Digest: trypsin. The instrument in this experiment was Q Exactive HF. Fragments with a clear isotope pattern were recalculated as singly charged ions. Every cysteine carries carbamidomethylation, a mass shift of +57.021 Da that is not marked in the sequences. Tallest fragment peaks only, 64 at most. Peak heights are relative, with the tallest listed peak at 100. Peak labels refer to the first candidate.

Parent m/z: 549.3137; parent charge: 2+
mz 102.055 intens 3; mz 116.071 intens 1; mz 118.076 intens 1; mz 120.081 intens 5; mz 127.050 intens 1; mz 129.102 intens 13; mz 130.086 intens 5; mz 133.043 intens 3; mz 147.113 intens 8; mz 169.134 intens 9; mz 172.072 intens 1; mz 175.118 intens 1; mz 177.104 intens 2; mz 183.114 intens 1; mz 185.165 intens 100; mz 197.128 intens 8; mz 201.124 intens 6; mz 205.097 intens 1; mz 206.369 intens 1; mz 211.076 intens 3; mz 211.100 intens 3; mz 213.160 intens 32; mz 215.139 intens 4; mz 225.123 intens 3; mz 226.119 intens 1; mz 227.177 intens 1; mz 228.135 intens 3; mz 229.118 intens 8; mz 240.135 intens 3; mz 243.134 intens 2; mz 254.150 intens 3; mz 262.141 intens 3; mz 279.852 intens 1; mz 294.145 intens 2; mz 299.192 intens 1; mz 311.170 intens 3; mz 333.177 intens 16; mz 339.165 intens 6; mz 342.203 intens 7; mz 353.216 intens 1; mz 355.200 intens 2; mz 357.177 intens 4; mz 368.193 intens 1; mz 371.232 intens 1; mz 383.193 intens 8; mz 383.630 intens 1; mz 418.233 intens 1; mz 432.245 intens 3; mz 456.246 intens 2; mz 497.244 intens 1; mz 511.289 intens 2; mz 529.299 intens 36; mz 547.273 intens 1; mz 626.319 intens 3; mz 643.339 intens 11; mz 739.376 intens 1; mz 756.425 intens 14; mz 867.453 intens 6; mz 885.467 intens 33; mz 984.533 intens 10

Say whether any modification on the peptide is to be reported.
No, none.

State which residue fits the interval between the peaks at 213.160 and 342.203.
Gap: 129.043 | Match: glutamate (E) | Residue mass: 129.043

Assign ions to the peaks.
185.165 = a2, 529.299 = y5, 885.467 = y8, 213.160 = b2, 333.177 = y3, 756.425 = y7, 129.102 = y1-18, 643.339 = y6, 984.533 = y9, 169.134 = internal-PV-28, 229.118 = internal-VE, 197.128 = internal-PV, 383.193 = internal-PVGE, 147.113 = y1, 342.203 = b3, 867.453 = y8-18, 201.124 = internal-VE-28, 339.165 = internal-ELN-18, 130.086 = y1-17, 215.139 = internal-EL-28, 357.177 = internal-ELN, 228.135 = internal-LN, 102.055 = imm E, 432.245 = y4, 225.123 = internal-EL-18, 626.319 = y6-17, 254.150 = internal-PVG, 311.170 = internal-NPV, 243.134 = internal-EL, 511.289 = y5-18, 456.246 = internal-VELN, 368.193 = internal-NPVG

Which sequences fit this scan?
{"IVELNPVGEK": "99%"}